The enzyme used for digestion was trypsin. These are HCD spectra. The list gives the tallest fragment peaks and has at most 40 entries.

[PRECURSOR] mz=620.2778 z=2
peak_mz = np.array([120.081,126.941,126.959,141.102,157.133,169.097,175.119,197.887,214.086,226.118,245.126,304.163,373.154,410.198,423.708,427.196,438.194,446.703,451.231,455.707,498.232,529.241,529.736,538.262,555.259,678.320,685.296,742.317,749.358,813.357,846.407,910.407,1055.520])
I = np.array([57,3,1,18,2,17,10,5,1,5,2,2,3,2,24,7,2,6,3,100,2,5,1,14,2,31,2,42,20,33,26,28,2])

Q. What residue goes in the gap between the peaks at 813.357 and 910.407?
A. The spacing comes out at 97.050. That corresponds to proline (P), residue mass 97.053.

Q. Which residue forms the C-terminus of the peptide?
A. R (arginine).

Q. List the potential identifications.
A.
#1 (-17.03)-QAFPAGM(+15.99)SFER - 99%

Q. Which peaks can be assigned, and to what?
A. y1 (175.12) | y2 (304.16) | y3 (451.23) | y4 (538.26) | y5 (685.30) | y6 (742.32) | y7 (813.36) | y8 (910.41) | y8++ (455.71) | y9++ (529.24) | b4 (427.20) | b5 (498.23) | b6 (555.26) | y6-CH4SO (678.32) | y7-CH4SO (749.36) | y8-CH4SO (846.41) | y8-CH4SO++ (423.71) | y8-H2O++ (446.70) | int(PA-CO) (141.10) | int(PA) (169.10) | int(PAG) (226.12) | int(FP) (245.13) | int(PAGM(+15.99)) (373.15) | imm. F (120.08)

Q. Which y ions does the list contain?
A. y1, y2, y3, y4, y5, y6, y7, y8 and y9.

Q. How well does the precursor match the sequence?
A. That is an error of +1.6 ppm, since the calculated m/z is 620.2768.